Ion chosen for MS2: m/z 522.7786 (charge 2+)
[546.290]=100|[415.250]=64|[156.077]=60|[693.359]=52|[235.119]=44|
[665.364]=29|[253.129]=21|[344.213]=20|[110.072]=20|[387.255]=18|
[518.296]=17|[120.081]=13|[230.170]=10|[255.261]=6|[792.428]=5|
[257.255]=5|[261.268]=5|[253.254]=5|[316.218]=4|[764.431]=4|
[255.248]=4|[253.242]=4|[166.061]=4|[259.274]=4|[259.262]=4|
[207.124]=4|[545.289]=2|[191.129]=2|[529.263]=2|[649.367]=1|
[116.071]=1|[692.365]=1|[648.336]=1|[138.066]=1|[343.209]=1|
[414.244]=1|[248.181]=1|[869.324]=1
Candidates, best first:
  [TMT6plex]-NAMFVPH | 0.98
Chemical formula: C45[13C]4H74N11[15N]O11S
Precursor error: +0.1 ppm
Explained intensity: 89%
Bond coverage: 6 of 6
Precursor neutral mass: 1043.543 Da
Stretches of unproven order: none
Assigned peaks:
[546.290]=100 <b3+>|[415.250]=64 <b2+>|[156.077]=60 <y1+>|[693.359]=52 <b4+>|[235.119]=44 <y2-H2O+>|
[665.364]=29 <a4+>|[253.129]=21 <y2+>|[344.213]=20 <b1+>|[110.072]=20 <imm(H)>|[387.255]=18 <a2+>|
[518.296]=17 <a3+>|[120.081]=13 <imm(F)>|[230.170]=10 <whole tag>|[255.261]=6 <n/a>|[792.428]=5 <b5+>|
[257.255]=5 <n/a>|[261.268]=5 <n/a>|[253.254]=5 <n/a>|[316.218]=4 <a1+>|[764.431]=4 <a5+>|
[255.248]=4 <n/a>|[253.242]=4 <n/a>|[166.061]=4 <n/a>|[259.274]=4 <n/a>|[259.262]=4 <n/a>|
[207.124]=4 <n/a>|[545.289]=2 <n/a>|[191.129]=2 <n/a>|[529.263]=2 <b3-NH3+>|[649.367]=1 <n/a>|
[116.071]=1 <n/a>|[692.365]=1 <n/a>|[648.336]=1 <n/a>|[138.066]=1 <y1-H2O+>|[343.209]=1 <n/a>|
[414.244]=1 <n/a>|[248.181]=1 <n/a>|[869.324]=1 <n/a>

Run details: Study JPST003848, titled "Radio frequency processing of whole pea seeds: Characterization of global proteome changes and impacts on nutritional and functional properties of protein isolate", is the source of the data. Organism: Lathyrus oleraceus subsp. oleraceus. Sample details: material: seed protein isolate. The digest was prepared with trypsin. Tandem mass spectra were obtained on Q Exactive.